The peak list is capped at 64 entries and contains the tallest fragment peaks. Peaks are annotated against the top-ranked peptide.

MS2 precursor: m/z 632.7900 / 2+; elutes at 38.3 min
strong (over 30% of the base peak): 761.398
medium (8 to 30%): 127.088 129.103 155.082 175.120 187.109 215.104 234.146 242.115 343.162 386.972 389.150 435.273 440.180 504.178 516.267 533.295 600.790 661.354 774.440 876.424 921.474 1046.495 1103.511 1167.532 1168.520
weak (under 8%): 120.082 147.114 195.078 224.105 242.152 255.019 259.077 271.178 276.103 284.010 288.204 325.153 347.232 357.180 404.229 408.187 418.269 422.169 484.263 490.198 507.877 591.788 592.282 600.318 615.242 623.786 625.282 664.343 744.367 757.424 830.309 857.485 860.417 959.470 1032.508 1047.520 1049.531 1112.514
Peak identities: 175.12 = y_1 +R, 288.20 = y_2 +L, 435.27 = y_3 +F, 664.34 = y_5 +ND, 761.40 = y_6 +P, 876.42 = y_7 +D, 155.08 = b_2 +PG, 242.12 = b_3 +S, 389.15 = b_4 +M(ox), 504.18 = b_5 +D, 830.31 = b_8 +PND, 271.18 = y_2-NH3, 744.37 = y_6-NH3, 1046.50 = y_9-CH4SO, 1103.51 = y_10-CH4SO, 224.11 = b_3-H2O, 325.15 = b_4-CH4SO, 440.18 = b_5-CH4SO, 127.09 = a_2, 600.79 = p-CH4SO²⁺, 623.79 = p-H2O²⁺, 120.08 = immonium F
Call: PGSM(ox)DPNDFLR
P(correct): 0.99
Also possible: n/a
Modified residues: oxidation on M4 | Calculated monoisotopic mass: 1263.5554 Da | Error: +7.9 ppm | Intensity explained: 57% | Protein's organism: Homo sapiens

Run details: Source organism: Homo sapiens. enzyme=trypsin. Precursors were fragmented using HCD.